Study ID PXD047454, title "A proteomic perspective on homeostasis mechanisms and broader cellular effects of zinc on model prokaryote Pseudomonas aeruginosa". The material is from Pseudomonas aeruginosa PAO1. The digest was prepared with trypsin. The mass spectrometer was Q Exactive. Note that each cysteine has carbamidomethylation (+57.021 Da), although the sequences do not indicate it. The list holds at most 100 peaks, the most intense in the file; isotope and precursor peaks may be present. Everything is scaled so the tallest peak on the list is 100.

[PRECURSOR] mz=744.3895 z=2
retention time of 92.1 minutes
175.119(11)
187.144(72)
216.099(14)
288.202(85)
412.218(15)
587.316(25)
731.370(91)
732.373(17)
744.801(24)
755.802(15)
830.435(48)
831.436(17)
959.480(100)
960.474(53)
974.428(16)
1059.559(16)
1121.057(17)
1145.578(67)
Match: TLQSVEVGSPSDLR
Chance of being right: 99%
Monoisotopic mass: 1486.7627 Da
Mass error: +1.1 ppm
Intensity explained: 80%
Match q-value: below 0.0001
Protein: Periplasmic gluconolactonase, PpgL (ppgL, Q9HWH7)
Observed mass: 1486.764 Da
Peak assignments: [(175.119, "y1+"), (187.144, "a2+"), (216.099, "int(QS)"), (288.202, "y2+"), (412.218, "b4-H2O+"), (587.316, "y5+"), (731.370, "y7+"), (732.373, "y7+ isotope"), (830.435, "y8+"), (831.436, "y8+ isotope"), (959.480, "y9+"), (1145.578, "y11+")]